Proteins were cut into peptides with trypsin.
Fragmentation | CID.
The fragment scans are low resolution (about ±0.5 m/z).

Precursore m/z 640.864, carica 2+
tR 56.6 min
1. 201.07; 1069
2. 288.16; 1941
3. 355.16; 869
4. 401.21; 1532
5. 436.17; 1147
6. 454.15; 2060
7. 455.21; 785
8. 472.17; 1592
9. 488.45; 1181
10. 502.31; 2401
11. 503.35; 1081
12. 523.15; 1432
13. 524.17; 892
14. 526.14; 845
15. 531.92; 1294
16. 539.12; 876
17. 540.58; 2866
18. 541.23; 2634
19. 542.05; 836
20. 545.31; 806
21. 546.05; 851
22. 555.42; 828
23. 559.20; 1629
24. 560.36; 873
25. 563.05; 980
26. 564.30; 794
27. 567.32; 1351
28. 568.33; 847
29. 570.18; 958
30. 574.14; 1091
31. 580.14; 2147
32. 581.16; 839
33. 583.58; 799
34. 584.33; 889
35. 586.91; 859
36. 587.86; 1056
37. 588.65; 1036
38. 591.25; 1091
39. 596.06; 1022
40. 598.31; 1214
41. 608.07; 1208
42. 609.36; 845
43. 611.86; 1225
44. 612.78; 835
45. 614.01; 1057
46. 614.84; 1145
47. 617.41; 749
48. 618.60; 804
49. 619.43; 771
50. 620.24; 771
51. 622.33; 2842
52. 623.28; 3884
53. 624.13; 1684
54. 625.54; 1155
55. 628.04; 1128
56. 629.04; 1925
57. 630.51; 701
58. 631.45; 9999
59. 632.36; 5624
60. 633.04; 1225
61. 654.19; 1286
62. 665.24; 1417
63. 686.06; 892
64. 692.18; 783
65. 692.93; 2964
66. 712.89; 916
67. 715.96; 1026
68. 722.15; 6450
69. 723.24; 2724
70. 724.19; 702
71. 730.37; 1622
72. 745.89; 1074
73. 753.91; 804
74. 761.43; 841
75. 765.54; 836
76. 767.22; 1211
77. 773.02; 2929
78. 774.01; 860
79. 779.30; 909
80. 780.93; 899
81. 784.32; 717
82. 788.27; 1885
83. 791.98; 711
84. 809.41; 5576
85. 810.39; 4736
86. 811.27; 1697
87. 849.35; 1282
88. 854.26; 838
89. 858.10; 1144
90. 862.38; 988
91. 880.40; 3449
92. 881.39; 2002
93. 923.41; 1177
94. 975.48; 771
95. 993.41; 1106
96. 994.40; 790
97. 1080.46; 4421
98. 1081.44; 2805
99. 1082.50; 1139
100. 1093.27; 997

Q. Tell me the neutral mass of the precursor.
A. 1279.713 Da [(m/z − 1.00728) × 2].

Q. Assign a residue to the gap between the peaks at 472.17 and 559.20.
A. Measured gap 87.03 versus residue mass 87.03: a match to serine (S).

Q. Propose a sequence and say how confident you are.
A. TVSLASGYTLLR (near certain)

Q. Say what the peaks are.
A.
201.07 → b2
288.16 → b3 or y2
401.21 → b4 or y3
454.15 → b5-H2O
472.17 → b5
502.31 → y4
503.35 → y4 13C
541.23 → b6-H2O
542.05 → b6-H2O 13C
559.20 → b6
598.31 → b7-H2O
631.45 → parent-H2O^2+
665.24 → y5
779.30 → b8
809.41 → y7
862.38 → b9-H2O
880.40 → y8 or b9
993.41 → b10 or y9
1080.46 → y10
1081.44 → y10 13C

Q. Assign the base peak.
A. m/z 631.45 is identified as parent-H2O^2+, representing the whole peptide after loss of water.

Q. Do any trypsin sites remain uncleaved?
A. Zero missed sites.

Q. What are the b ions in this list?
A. b2, b5, b6 and b8.